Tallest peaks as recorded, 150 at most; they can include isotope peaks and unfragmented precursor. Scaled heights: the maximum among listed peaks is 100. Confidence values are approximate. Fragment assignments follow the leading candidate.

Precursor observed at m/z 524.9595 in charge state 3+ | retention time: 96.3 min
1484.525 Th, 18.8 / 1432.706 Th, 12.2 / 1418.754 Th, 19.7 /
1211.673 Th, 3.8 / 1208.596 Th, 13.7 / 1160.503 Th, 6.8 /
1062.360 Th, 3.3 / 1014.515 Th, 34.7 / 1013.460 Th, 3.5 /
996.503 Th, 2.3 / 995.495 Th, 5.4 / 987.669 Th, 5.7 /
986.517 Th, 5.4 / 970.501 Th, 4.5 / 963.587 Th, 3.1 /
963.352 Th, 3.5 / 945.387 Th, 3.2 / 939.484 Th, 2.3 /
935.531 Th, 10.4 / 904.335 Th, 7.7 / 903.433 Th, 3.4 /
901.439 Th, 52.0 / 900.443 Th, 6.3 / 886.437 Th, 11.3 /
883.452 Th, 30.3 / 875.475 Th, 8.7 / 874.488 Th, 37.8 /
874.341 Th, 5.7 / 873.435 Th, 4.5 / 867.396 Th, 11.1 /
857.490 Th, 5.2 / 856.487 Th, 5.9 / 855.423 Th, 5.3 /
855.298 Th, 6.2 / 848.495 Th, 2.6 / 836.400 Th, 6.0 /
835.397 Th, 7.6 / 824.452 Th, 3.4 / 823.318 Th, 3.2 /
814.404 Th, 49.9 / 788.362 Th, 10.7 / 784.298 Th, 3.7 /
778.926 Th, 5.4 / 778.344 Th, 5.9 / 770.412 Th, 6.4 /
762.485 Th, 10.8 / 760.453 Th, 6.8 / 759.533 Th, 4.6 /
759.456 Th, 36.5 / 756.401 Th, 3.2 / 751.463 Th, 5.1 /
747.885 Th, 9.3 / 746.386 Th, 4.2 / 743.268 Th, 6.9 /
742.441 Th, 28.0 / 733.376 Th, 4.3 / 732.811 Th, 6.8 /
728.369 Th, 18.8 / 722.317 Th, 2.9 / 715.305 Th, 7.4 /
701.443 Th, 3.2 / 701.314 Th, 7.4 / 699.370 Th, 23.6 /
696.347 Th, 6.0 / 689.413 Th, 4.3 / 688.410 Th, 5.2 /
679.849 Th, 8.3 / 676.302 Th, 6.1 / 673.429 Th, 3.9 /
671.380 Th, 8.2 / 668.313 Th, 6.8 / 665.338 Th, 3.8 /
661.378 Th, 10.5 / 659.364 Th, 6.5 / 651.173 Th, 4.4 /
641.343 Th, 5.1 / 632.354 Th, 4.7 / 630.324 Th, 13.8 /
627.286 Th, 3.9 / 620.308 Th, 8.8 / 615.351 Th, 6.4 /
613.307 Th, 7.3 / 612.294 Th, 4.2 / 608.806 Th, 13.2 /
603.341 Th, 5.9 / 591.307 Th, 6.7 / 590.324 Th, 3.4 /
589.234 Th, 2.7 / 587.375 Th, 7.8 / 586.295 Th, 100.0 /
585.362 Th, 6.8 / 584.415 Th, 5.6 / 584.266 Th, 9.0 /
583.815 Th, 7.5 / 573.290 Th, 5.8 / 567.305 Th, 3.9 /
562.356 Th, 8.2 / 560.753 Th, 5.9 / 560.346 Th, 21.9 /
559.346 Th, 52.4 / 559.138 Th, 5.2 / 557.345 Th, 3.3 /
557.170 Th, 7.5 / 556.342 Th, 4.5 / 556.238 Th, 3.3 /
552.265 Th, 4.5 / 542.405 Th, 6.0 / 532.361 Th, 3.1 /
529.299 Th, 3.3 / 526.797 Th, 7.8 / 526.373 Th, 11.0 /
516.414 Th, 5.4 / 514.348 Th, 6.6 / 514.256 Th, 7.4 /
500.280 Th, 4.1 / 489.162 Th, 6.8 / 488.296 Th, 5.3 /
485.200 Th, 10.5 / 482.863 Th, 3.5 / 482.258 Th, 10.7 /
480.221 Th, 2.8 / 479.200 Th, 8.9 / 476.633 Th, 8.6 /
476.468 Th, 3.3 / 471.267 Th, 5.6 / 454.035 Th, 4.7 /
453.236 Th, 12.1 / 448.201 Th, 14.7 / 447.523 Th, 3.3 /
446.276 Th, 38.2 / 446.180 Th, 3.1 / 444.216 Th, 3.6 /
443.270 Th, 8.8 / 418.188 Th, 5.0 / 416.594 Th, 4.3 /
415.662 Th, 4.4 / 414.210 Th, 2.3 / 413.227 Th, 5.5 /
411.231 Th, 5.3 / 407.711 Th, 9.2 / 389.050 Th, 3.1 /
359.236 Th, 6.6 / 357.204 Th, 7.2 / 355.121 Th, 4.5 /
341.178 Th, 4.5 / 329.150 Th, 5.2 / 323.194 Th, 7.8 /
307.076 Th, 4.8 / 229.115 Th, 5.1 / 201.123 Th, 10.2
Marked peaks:
| m/z | ion |
|---|---|
| 559.35 | y5 |
| 759.46 | y7 |
| 874.49 | y8 |
| 471.27 | b4 |
| 586.30 | b5 |
| 699.37 | b6 |
| 814.40 | b7 |
| 407.71 | b7^2 |
| 901.44 | b8 |
| 1014.52 | b9 |
| 742.44 | y7-17 |
| 856.49 | y8-18 |
| 591.31 | b11-17^2 |
| 443.27 | a4 |
| 671.38 | a6 |
| 560.35 | y5 isotope |
| 760.45 | y7 isotope |
| 857.49 | y8-18 isotope |
Best candidate: SRNLDLDSIIAEVK
Match confidence: 85%
Mods: none | Matched intensity: 36% | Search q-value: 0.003 | Protein match: Keratin, type II cytoskeletal 2 epidermal (KRT2, P35908) | Species: Homo sapiens | Precursor neutral mass: 1571.857 Da

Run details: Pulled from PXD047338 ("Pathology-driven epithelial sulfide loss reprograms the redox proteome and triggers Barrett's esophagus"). Biological source: Homo sapiens. Conditions of this sample: material: esophageal biopsy. The proteins underwent trypsin digestion. Mass spectrometer used: timsTOF Pro 2.